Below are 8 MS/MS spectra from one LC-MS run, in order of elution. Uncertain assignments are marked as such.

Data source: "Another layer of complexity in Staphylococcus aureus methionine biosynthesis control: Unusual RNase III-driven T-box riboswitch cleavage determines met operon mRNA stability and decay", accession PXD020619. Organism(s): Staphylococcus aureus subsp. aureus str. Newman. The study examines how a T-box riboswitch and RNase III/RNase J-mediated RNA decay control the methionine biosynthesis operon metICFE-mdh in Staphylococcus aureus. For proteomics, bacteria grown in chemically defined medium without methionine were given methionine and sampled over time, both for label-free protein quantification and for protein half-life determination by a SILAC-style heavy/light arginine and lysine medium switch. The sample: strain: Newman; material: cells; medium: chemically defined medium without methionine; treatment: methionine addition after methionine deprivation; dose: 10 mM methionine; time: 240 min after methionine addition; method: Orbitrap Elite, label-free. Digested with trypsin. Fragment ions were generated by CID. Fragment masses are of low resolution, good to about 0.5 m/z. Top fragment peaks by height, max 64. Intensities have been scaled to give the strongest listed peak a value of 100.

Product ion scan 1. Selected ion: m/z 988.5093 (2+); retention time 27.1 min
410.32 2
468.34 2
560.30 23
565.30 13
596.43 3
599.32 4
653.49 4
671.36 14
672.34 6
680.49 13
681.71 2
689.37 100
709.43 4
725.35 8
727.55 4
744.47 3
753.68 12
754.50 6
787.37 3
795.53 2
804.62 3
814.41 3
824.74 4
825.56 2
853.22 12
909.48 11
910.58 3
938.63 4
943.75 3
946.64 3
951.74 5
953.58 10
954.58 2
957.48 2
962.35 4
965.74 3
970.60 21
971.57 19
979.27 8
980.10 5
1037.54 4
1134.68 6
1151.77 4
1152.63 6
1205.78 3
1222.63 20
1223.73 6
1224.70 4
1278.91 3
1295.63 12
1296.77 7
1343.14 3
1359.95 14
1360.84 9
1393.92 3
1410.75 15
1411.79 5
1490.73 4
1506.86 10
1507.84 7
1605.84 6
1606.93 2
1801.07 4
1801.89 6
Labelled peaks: 565.30: y4; 680.49: y5 +D; 795.53: y6 +D; 909.48: y7 +N; 1037.54: y8 +K; 1151.77: y9 +N; 1222.63: y10 +A; 1359.95: y11 +H; 1506.86: y12 +F; 1605.84: y13 +V; 853.22: y14 2+ +V; 938.63: b9; 1295.63: b12 +KND; 1410.75: b13 +D; 1801.07: b16 +YVK; 1134.68: y9-NH3; 1205.78: y10-NH3; 671.36: y11-H2O 2+; 599.32: b6-NH3; 725.35: a7; 1152.63: a11; 753.68: b7 or y12 2+; 979.27: parent-H2O 2+; 1223.73: y10 isotope; 1296.77: b12 isotope; 1360.84: y11 isotope; 1411.79: b13 isotope; 1507.84: y12 isotope; 1606.93: y13 isotope
Putative peptide: GNVVVFHANKNDDYVKR selected as M+1
Estimated probability: 50%
Other candidates: GN(deam)VVVFHANKNDDYVKR (30%); GNVVVFHAN(deam)KNDDYVKR (10%)
The 1 Da shift has two readings: isotope or deamidation.

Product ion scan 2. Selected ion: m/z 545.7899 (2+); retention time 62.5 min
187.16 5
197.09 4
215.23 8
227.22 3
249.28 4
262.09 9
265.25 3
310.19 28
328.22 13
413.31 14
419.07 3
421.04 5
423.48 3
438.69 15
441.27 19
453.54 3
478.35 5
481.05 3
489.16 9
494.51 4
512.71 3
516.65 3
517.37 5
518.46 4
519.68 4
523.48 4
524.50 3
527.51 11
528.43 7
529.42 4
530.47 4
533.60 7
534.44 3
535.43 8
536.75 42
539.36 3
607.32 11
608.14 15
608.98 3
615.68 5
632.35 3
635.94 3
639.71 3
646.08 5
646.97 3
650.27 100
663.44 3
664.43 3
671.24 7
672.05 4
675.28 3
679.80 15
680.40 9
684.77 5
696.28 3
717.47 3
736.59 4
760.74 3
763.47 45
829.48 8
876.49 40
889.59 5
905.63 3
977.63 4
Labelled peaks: 262.09: y2 +SR; 478.35: y4 +TD; 535.43: y5 +G; 650.27: y6 +N(deam); 763.47: y7 +L; 876.49: y8 +L; 438.69: y8 2+; 977.63: y9 +T; 489.16: y9 2+; 215.23: b2 +IT; 328.22: b3 +L; 441.27: b4 +L; 829.48: b8; 517.37: y5-H2O; 632.35: y6-H2O; 197.09: b2-H2O; 310.19: b3-H2O; 423.48: b4-H2O; 539.36: b5-NH3; 187.16: a2; 413.31: a4; 536.75: parent-H2O 2+
Putative peptide: ITLLN(deam)GTDSR
Estimated probability: 99%
Other candidates: n/a
Calculated mass: 1089.5666 Da | Matched intensity: 66% | Bonds covered: 7 of 9 | Protein: Uncharacterized hydrolase SAV2581 (SAV2581, Q99R57)

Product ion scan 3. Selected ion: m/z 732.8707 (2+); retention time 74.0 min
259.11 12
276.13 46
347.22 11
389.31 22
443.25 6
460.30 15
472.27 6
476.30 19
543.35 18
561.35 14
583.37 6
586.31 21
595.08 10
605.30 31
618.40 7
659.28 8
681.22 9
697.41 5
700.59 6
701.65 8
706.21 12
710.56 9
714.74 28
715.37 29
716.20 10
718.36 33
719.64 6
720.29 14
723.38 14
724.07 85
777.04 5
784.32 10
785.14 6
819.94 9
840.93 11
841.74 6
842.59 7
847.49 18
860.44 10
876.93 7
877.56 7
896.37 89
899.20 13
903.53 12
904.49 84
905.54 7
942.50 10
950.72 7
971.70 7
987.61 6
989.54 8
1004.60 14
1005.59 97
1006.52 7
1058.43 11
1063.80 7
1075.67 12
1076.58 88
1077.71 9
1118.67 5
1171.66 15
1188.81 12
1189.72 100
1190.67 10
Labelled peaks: 347.22: y3 +TAR; 476.30: y4 +E; 605.30: y5 +E; 718.36: y6 +L; 847.49: y7 +Q(deam); 904.49: y8 +G; 1005.59: y9 +T; 1076.58: y10 +A; 1189.72: y11 +L; 276.13: b2 +FQ; 389.31: b3 +L; 460.30: b4 +A; 561.35: b5 +T; 618.40: b6 +G; 860.44: b8 +Q(deam)L; 989.54: b9 +E; 1118.67: b10 +E; 987.61: y9-H2O; 1171.66: y11-H2O; 259.11: b2-NH3; 443.25: b4-NH3; 543.35: b5-H2O; 842.59: b8-H2O; 724.07: parent-H2O 2+; 905.54: y8 isotope; 1006.52: y9 isotope; 1077.71: y10 isotope; 1190.67: y11 isotope
Putative peptide: FQLATGQ(deam)LEETAR
Estimated probability: 99%
Other candidates: n/a
Calculated mass: 1463.7256 Da | Matched intensity: 63% | Bonds covered: 9 of 12 | Protein: Large ribosomal subunit protein uL29 (rpmC, P66172)

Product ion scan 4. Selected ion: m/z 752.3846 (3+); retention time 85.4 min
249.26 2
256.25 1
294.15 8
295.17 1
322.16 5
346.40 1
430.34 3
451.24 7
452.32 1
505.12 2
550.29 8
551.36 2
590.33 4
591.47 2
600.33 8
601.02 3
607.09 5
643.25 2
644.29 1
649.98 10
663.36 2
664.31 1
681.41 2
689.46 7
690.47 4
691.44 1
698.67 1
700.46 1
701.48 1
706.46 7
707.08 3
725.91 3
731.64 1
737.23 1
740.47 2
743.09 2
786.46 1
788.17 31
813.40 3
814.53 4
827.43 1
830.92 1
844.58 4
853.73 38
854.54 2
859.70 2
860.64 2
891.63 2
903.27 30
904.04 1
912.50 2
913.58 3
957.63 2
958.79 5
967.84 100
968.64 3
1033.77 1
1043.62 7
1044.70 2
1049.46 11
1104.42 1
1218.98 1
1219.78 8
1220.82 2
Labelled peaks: 590.33: y5; 1043.62: y9; 600.33: y10 2+ +R; 649.98: y11 2+ +V; 706.46: y12 2+ +I; 788.17: y13 2+ +Y; 853.73: y14 2+ +M; 903.27: y15 2+ +V; 967.84: y16 2+ +E; 1049.46: y17 2+ +Y; 322.16: b2 +(cam)-TY; 451.24: b3 +E; 550.29: b4 +V; 607.09: b9 2+; 814.53: y7-H2O; 294.15: a2; 452.32: b3 isotope; 551.36: b4 isotope; 1044.70: y9 isotope
Putative peptide: (cam)-TYEVMYIVRPNIEEDAKK
Estimated probability: 85%
Other candidates: n/a
Calculated mass: 2254.1304 Da | Matched intensity: 74% | Bonds covered: 10 of 17 | Protein: Small ribosomal subunit protein bS6 (rpsF, A6QE47)

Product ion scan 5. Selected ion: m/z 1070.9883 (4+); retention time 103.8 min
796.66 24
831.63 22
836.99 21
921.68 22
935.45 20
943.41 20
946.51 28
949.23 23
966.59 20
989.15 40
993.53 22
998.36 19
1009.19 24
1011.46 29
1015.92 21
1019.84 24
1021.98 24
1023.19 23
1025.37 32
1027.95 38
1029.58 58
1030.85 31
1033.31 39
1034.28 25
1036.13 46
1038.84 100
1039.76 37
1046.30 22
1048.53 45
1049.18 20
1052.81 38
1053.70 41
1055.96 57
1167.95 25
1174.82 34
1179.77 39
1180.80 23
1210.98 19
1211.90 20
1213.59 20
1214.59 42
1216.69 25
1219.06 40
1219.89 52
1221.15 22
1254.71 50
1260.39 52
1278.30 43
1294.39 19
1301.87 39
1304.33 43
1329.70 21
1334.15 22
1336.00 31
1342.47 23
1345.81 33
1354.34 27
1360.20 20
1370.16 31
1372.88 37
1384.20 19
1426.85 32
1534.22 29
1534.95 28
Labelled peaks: no assignments
Putative peptide: unidentified

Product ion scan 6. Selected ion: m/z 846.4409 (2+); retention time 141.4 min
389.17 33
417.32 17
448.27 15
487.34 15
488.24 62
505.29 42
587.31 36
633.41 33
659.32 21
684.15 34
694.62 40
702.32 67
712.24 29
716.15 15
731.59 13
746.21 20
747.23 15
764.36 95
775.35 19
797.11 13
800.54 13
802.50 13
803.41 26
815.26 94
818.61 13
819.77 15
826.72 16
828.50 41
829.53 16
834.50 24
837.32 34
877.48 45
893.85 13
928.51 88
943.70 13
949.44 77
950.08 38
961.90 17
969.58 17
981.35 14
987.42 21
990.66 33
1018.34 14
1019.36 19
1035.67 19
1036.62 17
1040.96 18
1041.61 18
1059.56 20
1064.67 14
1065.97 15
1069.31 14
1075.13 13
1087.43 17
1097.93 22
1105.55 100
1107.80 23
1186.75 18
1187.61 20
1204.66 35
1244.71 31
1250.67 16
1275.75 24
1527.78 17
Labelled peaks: 448.27: y4; 505.29: y5 +G; 633.41: y6 +Q; 764.36: y7 +M; 877.48: y8 +L; 990.66: y9 +L; 1105.55: y10 +D; 1204.66: y11 +V; 1275.75: y12 +A; 417.32: b4; 488.24: b5 +A; 587.31: b6 +V; 702.32: b7 +D; 928.51: b9 +LL; 1059.56: b10 +M; 1187.61: b11 +Q; 1244.71: b12 +G; 1041.61: b10-H2O; 1527.78: b15-H2O; 837.32: parent-H2O 2+
Putative peptide: (+26)-LGGYAVDLLMQGETAK
Estimated probability: 90%
Other candidates: n/a
Calculated mass: 1690.8600 Da | Matched intensity: 46% | Bonds covered: 9 of 15 | Protein: ATP-dependent 6-phosphofructokinase (pfkA, A6QHN3)

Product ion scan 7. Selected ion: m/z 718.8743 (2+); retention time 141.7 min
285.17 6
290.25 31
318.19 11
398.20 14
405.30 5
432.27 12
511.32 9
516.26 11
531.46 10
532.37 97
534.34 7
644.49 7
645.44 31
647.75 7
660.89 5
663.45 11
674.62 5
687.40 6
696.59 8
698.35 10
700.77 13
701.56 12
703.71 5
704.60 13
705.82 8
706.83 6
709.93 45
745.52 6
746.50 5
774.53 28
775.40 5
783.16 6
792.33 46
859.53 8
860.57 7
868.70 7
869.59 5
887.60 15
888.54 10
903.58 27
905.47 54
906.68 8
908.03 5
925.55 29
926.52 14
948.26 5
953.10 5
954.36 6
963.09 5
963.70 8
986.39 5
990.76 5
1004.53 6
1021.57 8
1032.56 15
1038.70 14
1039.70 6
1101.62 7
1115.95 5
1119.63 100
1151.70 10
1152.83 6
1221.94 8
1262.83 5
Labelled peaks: 532.37: y4; 645.44: y5 +L; 774.53: y6 +E; 903.58: y7 +E; 1032.56: y8 +E; 1119.63: y9 +S; 318.19: b2 +(cam)-FL; 405.30: b3 +S; 534.34: b4 +E; 663.45: b5 +E; 792.33: b6 +E; 905.47: b7 +L; 1101.62: y9-H2O; 516.26: b4-H2O; 290.25: a2; 709.93: parent-H2O 2+
Putative peptide: (cam)-FLSEEELPIFR
Estimated probability: 70%
Other candidates: n/a

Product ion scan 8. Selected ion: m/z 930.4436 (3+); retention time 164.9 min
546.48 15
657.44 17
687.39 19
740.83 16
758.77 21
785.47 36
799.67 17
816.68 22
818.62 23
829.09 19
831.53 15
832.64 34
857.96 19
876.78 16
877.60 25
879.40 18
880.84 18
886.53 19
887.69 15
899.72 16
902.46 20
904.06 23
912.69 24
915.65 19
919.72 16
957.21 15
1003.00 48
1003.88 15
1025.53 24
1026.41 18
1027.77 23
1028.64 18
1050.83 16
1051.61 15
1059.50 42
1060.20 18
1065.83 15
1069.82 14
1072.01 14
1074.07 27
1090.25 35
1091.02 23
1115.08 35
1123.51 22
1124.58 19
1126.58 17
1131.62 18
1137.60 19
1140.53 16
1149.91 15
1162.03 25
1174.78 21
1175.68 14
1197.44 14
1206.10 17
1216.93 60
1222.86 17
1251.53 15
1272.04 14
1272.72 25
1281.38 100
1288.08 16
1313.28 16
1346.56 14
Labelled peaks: 657.44: y5; 1059.50: y9; 1174.78: y10 +N(deam); 1003.00: y17 2+; 1216.93: y21 2+; 1281.38: y22 2+ +E; 785.47: b7; 1175.68: y10 isotope
Putative peptide: VEEGQEIFVEKLDVN(deam)EGDTFTFDK
Estimated probability: 30%
Other candidates: n/a